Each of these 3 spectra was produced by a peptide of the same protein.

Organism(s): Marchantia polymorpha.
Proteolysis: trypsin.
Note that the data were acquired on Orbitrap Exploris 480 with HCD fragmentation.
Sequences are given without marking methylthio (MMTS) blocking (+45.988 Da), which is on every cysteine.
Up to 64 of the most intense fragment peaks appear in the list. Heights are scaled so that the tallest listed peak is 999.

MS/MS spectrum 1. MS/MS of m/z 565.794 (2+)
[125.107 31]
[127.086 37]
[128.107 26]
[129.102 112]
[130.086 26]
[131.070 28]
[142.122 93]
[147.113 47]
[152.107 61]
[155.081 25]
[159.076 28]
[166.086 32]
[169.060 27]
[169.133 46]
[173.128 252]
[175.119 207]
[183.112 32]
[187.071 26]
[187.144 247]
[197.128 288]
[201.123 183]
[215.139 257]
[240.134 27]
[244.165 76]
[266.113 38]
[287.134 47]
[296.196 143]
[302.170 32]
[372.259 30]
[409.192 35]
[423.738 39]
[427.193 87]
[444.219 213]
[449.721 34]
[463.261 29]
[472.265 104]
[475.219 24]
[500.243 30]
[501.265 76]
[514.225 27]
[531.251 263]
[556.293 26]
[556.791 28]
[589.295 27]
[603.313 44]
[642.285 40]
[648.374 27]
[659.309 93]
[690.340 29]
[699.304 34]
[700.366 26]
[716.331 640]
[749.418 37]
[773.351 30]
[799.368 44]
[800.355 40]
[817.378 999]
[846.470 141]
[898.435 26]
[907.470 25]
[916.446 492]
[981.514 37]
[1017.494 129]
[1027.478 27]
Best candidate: LTVTGQSPGDR (prob. 99%)
Fragment ions:
127.086,int(PG-28)
155.081,int(PG)
159.076,int(TG)
173.128,int(TV-28)
175.119,y1
183.112,int(TV-18)
187.144,a2
197.128,b2-18
201.123,int(TV)
215.139,b2
287.134,int(TGQ)
296.196,b3-18
302.170,int(TVT)
409.192,y8^2+
427.193,y4-17
444.219,y4
449.721,y9-18^2+
500.243,y10-18^2+
514.225,y5-17
531.251,y5
556.791,prec-18^2+
642.285,y6-17
659.309,y6
699.304,y7-17
716.331,y7
799.368,y8-18
800.355,y8-17
817.378,y8
898.435,y9-18
916.446,y9
1017.494,y10
Probable second peptide in the scan: EGPPTFEKPK/2 at m/z 565.30, with y1 147.113, b2 187.071, y2 244.165, y3 372.259, y5 648.374, y6 749.418, y7 846.470

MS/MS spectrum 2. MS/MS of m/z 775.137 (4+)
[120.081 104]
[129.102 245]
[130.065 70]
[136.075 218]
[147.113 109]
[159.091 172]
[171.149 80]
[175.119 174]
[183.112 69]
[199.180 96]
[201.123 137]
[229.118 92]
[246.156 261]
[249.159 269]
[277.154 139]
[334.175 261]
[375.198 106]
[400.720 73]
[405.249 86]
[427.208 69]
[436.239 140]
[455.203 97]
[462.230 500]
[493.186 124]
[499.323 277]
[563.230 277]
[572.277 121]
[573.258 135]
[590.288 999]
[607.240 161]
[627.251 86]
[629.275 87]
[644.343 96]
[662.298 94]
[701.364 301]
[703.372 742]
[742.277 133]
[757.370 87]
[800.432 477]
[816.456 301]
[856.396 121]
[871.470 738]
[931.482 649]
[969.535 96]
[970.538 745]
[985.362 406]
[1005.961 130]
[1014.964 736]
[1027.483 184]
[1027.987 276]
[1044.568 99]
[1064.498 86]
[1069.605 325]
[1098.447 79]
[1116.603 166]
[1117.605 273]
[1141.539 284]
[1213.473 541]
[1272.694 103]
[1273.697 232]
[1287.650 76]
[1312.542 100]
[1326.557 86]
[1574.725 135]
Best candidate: KLMEAAGVAVVPGYHGDDQDIDLLQSEAR (prob. 99%)
Fragment ions:
136.075,imm(Y)
175.119,y1
201.123,int(DI-28)
229.118,int(DI)
246.156,y2
375.198,y3
400.720,b8^2+
436.239,b9^2+
455.203,int(PGYH)
462.230,y4
572.277,y5-18
573.258,y5-17
590.288,y5
627.251,int(PGYHGD)
644.343,b6
701.364,b7
703.372,y6
800.432,b8
816.456,y7
856.396,y15^2+
871.470,b9
931.482,y8
970.538,b10
1005.961,y18-18^2+
1014.964,y18^2+
1027.483,b20^2+
1027.987,b20^2+ M+1
1044.568,y9
1064.498,y19^2+
1069.605,b11
1141.539,b22^2+
1287.650,y11
1574.725,y14
Probable second peptide in the scan: IYGVFDNQLPAALK/2 at m/z 774.92, with y1 147.113, b2 277.154, b3 334.175, y5 499.323, y9 969.535, y10 1116.603, y12 1272.694

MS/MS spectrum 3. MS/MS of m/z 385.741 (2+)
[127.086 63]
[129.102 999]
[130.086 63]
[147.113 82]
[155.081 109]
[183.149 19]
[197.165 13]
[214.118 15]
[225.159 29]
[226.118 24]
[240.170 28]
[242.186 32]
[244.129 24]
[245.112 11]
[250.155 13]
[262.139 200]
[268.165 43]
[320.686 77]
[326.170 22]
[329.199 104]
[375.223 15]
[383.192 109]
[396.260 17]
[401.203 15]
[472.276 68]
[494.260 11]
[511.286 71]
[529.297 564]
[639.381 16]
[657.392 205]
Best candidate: LKGPIDK (prob. 99%)
Fragment ions:
127.086,int(GP-28)
129.102,y1-18
130.086,y1-17
147.113,y1
155.081,int(GP)
225.159,b2-17
242.186,b2
244.129,y2-18
245.112,y2-17
262.139,y2
268.165,int(GPI)
320.686,y6-17^2+
326.170,int(PID)
329.199,y6^2+
375.223,y3
383.192,int(GPID)
396.260,b4
472.276,y4
511.286,y5-18
529.297,y5
639.381,y6-18
657.392,y6

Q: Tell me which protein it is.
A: Methylcrotonoyl-CoA carboxylase subunit alpha, mitochondrial (AXG93_3437s1140, A0A176W0T2).

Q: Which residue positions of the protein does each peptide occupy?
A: LKGPIDK (73-79), KLMEAAGVAVVPGYHGDDQDIDLLQSEAR (196-224), LTVTGQSPGDR (638-648).

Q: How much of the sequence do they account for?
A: The peptides cover 47 of the 803 residues, i.e. 6%.